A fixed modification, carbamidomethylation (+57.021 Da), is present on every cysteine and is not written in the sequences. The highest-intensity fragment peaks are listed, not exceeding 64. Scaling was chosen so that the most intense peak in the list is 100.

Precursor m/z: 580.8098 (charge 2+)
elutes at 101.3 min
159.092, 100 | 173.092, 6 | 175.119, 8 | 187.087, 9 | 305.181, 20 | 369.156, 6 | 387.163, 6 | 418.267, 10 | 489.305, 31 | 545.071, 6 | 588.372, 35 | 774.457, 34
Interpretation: EAWWVALGTK
Assignment confidence: secure, 99%
Mass error: +2.1 ppm
Intensity explained: 92%
Neutral mass: 1159.605 Da
Stretches of unproven order: E1-W3, G8-K10
Identified fragments: immonium W = 159.092; a2 = 173.092; y3 = 305.181; b3-H2O = 369.156; b3 = 387.163; y4 = 418.267; y5 = 489.305; y6 = 588.372; y7 = 774.457

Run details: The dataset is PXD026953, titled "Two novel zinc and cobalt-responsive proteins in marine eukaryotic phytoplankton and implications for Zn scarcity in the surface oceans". Log-phase biomass pooled from duplicate cultures; SDS/HEPES lysis, DTT/iodoacetamide, magnetic bead (SP3-like) cleanup, overnight trypsin digestion; reverse-phase LC-MS/MS on a Q Exactive, technical triplicate injections, spectral counting. Conditions of this sample: organism: Thalassiosira pseudonana; strain: CCMP1335; material: whole cells; treatment: cobalt added (no zinc); time: log phase; medium: EDTA-buffered trace metal seawater medium. The digest was prepared with trypsin. The experiment used Q Exactive as its mass spectrometer.